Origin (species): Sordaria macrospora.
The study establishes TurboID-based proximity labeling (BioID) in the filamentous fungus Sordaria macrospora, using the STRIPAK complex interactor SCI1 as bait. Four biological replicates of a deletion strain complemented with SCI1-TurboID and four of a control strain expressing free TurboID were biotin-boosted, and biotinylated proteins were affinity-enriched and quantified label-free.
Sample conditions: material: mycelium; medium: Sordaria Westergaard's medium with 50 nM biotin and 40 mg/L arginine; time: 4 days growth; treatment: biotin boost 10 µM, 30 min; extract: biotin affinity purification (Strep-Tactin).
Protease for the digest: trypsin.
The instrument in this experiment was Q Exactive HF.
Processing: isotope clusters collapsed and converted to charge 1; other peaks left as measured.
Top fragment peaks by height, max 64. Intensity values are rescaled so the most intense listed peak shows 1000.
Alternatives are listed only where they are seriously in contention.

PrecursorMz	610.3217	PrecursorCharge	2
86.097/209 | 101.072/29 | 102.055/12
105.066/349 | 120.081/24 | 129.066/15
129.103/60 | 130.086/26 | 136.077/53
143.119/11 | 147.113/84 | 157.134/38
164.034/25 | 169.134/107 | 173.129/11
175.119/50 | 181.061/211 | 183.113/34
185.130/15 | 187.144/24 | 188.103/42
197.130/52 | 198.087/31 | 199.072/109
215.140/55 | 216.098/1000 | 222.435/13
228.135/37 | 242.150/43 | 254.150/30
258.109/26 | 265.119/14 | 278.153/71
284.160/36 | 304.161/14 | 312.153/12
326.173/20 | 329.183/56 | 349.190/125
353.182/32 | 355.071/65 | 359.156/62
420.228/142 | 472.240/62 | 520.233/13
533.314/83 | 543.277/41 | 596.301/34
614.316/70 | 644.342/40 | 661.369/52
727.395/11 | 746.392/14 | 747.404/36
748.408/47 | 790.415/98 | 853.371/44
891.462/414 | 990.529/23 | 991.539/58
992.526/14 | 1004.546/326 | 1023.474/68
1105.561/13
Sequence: SQITEQLAAMK (prob. 99%)
Modifications: none
Monoisotopic mass: 1218.6278 Da
Error: +0.8 ppm
Explained intensity: 67%
Cleavages seen: 9 of 10
Source protein: Eukaryotic translation initiation factor 3 subunit L (SMACR_00095, A0A8S8ZTP2)
Location: 162-172
What each peak is:
* 86.097 = imm. L/I
* 101.072 = imm. Q
* 102.055 = imm. E
* 129.103 = y1-H2O
* 130.086 = y1-NH3
* 147.113 = y1
* 157.134 = int LA-CO
* 185.130 = int LA
* 187.144 = int IT-CO
* 188.103 = a2
* 197.130 = int IT-H2O
* 198.087 = b2-H2O
* 199.072 = b2-NH3
* 215.140 = int IT
* 216.098 = b2
* 242.150 = int QI
* 258.109 = int EQ
* 278.153 = y2
* 312.153 = b3-NH3
* 329.183 = b3
* 349.190 = y3
* 359.156 = int TEQ
* 420.228 = y4
* 472.240 = int QITE
* 533.314 = y5
* 644.342 = y6-NH3
* 661.369 = y6
* 790.415 = y7
* 891.462 = y8
* 1004.546 = y9